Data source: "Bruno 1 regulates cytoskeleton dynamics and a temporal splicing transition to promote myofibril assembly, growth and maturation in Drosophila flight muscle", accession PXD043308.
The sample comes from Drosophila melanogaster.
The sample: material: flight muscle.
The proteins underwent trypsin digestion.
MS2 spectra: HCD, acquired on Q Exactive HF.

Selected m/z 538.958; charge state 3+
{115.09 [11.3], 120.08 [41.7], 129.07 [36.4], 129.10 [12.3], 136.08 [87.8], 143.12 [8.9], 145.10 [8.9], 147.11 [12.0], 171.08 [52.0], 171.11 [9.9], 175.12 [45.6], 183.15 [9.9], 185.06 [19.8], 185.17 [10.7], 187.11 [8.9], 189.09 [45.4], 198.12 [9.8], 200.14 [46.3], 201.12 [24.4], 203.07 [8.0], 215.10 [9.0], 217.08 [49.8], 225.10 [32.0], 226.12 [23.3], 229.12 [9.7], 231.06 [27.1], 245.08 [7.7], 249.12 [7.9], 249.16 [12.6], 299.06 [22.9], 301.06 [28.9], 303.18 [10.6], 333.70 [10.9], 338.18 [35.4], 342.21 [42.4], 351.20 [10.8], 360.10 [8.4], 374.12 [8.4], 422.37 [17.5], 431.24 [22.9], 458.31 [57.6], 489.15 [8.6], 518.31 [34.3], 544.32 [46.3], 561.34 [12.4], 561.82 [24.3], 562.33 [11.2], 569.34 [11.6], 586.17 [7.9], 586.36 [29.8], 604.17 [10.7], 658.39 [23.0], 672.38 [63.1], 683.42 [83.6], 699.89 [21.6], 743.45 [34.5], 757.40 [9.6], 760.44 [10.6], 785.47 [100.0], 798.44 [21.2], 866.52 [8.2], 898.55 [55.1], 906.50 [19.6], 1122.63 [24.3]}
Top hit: TDYLSHLIQLQQR
Est. probability: 0.99
Runners-up: none
Chemical formula: C71H115N21O22 | Theoretical neutral mass: 1613.8526 Da | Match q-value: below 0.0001 | Protein match: Probable cytochrome P450 309a1 (Cyp309a1, Q9VQD2) | Species: Drosophila melanogaster | Precursor neutral mass: 1613.852 Da | Order taken from the database: Y3-L4
Fragment matches: 136.08 is Imm-Y, 175.12 is y1, 189.09 is a2, 217.08 is b2, 303.18 is y2, 338.18 is int(LSH), 431.24 is y3, 518.31 is y8 2+, 544.32 is y4, 561.82 is y9 2+, 672.38 is y5, 699.89 is y11 2+, 757.40 is y12 2+, 785.47 is y6, 898.55 is y7, 1122.63 is y9